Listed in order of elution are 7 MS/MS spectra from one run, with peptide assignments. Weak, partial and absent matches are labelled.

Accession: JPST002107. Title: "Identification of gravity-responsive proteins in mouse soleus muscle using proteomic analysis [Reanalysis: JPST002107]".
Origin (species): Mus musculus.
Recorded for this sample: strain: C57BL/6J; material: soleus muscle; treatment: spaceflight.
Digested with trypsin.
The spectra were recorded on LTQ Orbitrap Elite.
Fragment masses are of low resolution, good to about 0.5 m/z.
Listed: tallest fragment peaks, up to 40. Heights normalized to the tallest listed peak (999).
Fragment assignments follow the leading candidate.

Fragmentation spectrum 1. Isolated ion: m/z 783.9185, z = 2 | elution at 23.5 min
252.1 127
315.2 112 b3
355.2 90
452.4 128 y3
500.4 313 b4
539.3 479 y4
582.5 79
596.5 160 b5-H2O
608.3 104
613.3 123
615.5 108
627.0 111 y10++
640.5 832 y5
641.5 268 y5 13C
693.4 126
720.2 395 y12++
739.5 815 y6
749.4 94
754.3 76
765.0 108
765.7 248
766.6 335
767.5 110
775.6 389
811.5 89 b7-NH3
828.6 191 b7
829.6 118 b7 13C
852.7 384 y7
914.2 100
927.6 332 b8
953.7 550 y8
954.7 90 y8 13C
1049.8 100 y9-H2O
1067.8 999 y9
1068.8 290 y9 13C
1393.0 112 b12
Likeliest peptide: KGEK[Carbamidomethyl]NTIVTSYNR (prob. 60%) / KGE[Carbamidomethyl]KNTIVTSYNR (prob. 10%)
Localization is not certain.

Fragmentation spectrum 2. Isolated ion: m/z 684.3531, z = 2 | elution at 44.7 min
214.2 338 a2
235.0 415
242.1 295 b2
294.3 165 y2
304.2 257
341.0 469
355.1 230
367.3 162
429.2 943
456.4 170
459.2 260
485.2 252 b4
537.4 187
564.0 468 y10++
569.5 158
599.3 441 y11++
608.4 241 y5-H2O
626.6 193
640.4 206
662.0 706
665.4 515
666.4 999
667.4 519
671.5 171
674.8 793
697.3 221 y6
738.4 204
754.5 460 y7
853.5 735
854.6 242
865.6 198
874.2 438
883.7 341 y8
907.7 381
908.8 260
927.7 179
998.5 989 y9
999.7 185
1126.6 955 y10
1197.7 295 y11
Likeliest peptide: [Carbamidomethyl]-IAKDEGANAFFK (prob. 85%)
Monoisotopic mass: 1366.6881 Da

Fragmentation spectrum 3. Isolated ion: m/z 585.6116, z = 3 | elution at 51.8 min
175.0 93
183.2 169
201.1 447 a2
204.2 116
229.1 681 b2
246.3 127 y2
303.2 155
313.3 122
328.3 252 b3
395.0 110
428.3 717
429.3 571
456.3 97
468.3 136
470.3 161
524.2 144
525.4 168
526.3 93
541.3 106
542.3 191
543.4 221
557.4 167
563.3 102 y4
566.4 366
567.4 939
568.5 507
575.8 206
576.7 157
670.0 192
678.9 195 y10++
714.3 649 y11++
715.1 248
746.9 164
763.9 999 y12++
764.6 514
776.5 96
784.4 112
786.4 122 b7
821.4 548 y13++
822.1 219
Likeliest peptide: IDVAEEEKYDM[Carbamidomethyl]EVK (prob. 25%) / IDVAEEEK[Carbamidomethyl]YDMEVK (prob. 15%) / IDVAEEEKYDME[Carbamidomethyl]VK (prob. 15%) / IDVAEEEKYDMEVK[Carbamidomethyl] (prob. 10%)
Localization is not certain.

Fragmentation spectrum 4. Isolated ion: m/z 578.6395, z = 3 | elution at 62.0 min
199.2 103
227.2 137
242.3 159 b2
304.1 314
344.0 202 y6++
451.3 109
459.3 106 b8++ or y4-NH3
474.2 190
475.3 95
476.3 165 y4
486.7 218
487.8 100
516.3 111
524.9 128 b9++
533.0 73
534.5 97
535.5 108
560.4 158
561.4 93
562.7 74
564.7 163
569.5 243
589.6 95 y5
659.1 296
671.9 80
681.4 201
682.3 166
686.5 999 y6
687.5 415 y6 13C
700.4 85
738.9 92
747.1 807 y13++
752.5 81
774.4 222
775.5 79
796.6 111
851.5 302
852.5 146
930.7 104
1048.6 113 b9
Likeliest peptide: LQGGK[Carbamidomethyl]DFNMPLTISR (prob. 15%) / LQGGKD[Carbamidomethyl]FNMPLTISR (prob. 15%) / LQGGKDFNM[Carbamidomethyl]PLTISR (prob. 10%)
Localization is not certain.

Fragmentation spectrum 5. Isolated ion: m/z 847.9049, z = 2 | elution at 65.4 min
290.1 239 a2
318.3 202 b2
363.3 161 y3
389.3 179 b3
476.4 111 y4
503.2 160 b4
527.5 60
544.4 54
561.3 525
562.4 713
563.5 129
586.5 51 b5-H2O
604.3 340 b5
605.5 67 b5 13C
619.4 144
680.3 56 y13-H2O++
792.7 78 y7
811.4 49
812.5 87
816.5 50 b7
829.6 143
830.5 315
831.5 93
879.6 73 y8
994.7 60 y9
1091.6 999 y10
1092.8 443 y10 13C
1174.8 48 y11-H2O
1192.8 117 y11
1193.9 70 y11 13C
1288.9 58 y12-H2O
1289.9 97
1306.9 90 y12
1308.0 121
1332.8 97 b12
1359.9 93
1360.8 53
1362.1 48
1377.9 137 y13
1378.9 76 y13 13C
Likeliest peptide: [Carbamidomethyl]-IFANTPDSGC[Carbamidomethyl]VLGMR (prob. 70%)

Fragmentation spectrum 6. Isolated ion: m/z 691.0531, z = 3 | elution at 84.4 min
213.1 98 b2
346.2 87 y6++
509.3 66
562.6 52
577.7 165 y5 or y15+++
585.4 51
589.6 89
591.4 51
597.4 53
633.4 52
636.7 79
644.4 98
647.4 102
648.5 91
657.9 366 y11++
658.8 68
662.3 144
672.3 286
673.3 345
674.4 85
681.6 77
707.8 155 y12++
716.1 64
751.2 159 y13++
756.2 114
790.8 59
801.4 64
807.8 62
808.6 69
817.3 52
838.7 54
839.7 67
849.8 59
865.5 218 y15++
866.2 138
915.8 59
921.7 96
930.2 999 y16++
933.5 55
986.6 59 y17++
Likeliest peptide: VLEDNSVPQVK[Carbamidomethyl]DIIFAVK (prob. 35%) / VLEDNSVPQVKD[Carbamidomethyl]IIFAVK (prob. 25%)
Localization is not certain.

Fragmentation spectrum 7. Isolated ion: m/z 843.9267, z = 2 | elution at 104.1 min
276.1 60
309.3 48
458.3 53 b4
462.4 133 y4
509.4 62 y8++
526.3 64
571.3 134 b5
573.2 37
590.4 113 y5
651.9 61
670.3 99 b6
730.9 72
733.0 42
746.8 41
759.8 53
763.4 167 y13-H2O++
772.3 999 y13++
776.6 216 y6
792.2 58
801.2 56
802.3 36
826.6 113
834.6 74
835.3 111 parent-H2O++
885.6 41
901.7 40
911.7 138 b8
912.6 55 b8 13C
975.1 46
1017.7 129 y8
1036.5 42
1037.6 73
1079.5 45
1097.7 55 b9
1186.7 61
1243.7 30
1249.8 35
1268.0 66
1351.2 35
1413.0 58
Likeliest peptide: [Carbamyl]-TPTDLVQLWQADTR (prob. 90%)
Monoisotopic mass: 1685.8373 Da